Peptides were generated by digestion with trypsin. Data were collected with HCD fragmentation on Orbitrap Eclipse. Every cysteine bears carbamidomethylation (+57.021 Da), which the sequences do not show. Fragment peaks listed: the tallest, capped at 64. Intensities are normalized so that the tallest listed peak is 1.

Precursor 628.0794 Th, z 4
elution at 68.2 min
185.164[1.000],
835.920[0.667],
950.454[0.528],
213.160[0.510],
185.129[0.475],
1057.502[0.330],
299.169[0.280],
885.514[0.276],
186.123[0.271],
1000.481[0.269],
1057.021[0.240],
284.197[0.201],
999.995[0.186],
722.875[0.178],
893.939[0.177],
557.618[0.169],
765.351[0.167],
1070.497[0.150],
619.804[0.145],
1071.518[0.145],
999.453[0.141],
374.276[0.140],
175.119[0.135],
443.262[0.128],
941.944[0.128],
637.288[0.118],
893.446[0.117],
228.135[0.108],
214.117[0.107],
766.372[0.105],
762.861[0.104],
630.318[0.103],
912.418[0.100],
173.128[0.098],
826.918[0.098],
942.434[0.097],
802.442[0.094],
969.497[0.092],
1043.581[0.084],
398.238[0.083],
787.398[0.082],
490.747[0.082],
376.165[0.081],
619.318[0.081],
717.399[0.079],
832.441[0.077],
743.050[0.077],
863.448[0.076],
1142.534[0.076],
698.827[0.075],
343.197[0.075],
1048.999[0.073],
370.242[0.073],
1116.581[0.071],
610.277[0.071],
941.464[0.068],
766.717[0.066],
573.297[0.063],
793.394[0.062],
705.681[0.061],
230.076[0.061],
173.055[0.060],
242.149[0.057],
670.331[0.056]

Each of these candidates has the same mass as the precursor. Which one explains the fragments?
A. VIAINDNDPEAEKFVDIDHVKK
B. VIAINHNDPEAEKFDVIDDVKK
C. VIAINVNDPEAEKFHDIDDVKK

Answer: C
Count of matched b and y ions: 6 for A, 6 for B and 15 for C.

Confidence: 99%
Ion assignments: 185.129 internal IA; 185.164 a2; 186.123 internal NV-CO; 213.160 b2; 214.117 internal NV; 228.135 internal IN; 230.076 internal ND; 284.197 b3; 299.169 internal AIN; 343.197 internal DVK; 374.276 y3; 398.238 internal AINV; 557.618 y14+++; 722.875 y12++; 766.372 y20+++; 787.398 y13++; 826.918 y14-H2O++; 832.441 y7; 835.920 y14++; 893.446 y15++; 941.464 y16-H2O++; 941.944 y16-NH3++; 950.454 y16++; 969.497 y8; 999.995 y17++; 1057.021 y18++; 1116.581 y9